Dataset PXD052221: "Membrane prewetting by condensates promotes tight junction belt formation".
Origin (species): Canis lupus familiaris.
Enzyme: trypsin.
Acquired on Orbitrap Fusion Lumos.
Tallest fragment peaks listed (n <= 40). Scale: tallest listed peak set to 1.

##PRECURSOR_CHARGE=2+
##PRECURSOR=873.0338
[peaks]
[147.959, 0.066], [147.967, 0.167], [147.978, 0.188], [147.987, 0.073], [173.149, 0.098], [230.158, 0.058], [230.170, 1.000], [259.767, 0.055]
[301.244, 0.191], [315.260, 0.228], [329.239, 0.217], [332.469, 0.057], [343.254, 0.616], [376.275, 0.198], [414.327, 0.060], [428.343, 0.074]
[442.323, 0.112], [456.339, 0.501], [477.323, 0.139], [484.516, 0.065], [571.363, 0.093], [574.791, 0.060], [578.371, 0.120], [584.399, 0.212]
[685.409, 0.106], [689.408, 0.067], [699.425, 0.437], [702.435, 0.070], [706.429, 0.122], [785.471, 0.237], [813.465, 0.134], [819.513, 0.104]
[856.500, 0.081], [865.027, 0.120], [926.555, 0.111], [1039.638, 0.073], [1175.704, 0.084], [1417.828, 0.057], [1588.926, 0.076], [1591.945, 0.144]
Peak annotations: 230.170 -> whole tag, 785.471 -> a(5), 329.239 -> b(1), 376.275 -> y(1), 301.244 -> a(1), 477.323 -> y(2), 813.465 -> b(5), 706.429 -> y(4), 578.371 -> y(3), 442.323 -> b(2), 926.555 -> b(6), 685.409 -> b(4), 819.513 -> y(5), 571.363 -> b(3), 1039.638 -> b(7), 689.408 -> y(4)-NH3, 414.327 -> a(2)
Shortlist:
1. (+229.16)-VLENQLLQTTK(+229.16) (confidence 99%)
Modified residues: a TMT 6/10/11-plex tag on the N-terminus and a TMT 6/10/11-plex tag on K11; Molecular formula: C72[13C]8H139N17[15N]2O23; Precursor error: +1.7 ppm; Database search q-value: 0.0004; Protein: Thioredoxin domain-containing protein 9 (TXNDC9, A0A8C0STD6); Protein positions: 13-23; Measured neutral mass: 1744.053 Da; Residues whose order the peaks leave open: none